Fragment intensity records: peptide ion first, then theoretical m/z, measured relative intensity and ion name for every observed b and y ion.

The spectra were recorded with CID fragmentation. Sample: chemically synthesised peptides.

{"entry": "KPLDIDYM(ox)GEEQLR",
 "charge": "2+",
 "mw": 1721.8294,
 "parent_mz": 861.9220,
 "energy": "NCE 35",
 "mz": [288.2030,339.2391,416.2616,423.2238,454.2660,521.2371,525.2523,545.3042,567.3501,578.7506,635.2926,654.2949,674.3468,682.3770,718.3241,731.3682,749.3481,774.8661,797.8745,845.4404,878.4036,992.4758,1041.4669,1049.4972,1156.4939,1178.5398,1269.5780,1307.5824,1384.6050,1435.6410,1497.6890,1548.7251,1594.7417],
 "relInt": [2,10,13,1,33,3,1,31,30,1,4,5,6,80,4,40,4,1,45,35,19,10,100,2,59,13,53,9,46,6,28,6,10],
 "ion": ["y2+","b3+","y3+","b7++","b4+","y8++","b9++","y4+","b5+","y9++","y10++","b11++","y5+","b6+","b12++","y6+","y12++","b13++","y13++","b7+","y7+","b8+","y8+","b9+","y9+","b10+","y10+","b11+","y11+","b12+","y12+","b13+","y13+"]}

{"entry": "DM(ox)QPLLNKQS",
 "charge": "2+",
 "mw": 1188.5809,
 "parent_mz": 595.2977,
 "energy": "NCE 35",
 "mz": [234.1084,263.0696,351.7109,362.2034,391.1282,400.2372,464.2665,476.2463,478.7471,488.1810,537.7842,542.7764,589.3304,601.2650,702.4145,714.3491,799.4672,828.3920,927.5258,956.4870,1074.5612,1084.5455],
 "relInt": [5,13,1,11,19,1,4,19,5,4,9,100,8,4,1,23,36,12,7,19,1,1],
 "ion": ["y2+","b2+","y6++","y3+","b3+","y7++","y8++","y4+","b8++","b4+","y9++","b9++","y5+","b5+","y6+","b6+","y7+","b7+","y8+","b8+","y9+","b9+"]}

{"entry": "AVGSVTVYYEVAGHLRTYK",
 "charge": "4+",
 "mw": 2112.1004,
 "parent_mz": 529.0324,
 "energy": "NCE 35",
 "mz": [171.1128,189.7798,227.4745,228.1343,273.1608,284.1661,292.1680,310.1761,315.1663,340.7081,348.8698,391.8840,409.2376,411.2238,414.2347,437.7483,446.2385,473.2669,500.5929,515.2824,522.8011,567.2983,567.3250,568.3019,587.3224,601.9844,614.3508,656.3389,668.8541,680.4090,681.3617,717.3566,750.3857,777.4141,799.9199,817.4679,850.4437,874.4894,899.9780,902.4730,940.4775,943.4940,945.5265,972.0047,1069.5200],
 "relInt": [53,1,14,5,1,3,2,1,4,1,2,7,3,4,4,24,14,21,22,22,23,16,16,7,32,6,11,4,39,100,39,2,96,3,36,1,88,4,7,1,1,3,1,1,2],
 "ion": ["b2+","y4+++","y5+++","b3+","y6+++","y4++","y7+++","y2+","b4+","y5++","y9+++","y10+++","y6++","y3+","b5+","y7++","y11+++","y8++","y12+++","b6+","y9++","y14+++","y4+","b16+++","y10++","b17+++","b7+","b18+++","y11++","y5+","y18+++","b14++","y12++","b8+","y13++","y6+","y14++","y7+","y15++","b17++","b9+","y16++","y8+","y17++","b10+"]}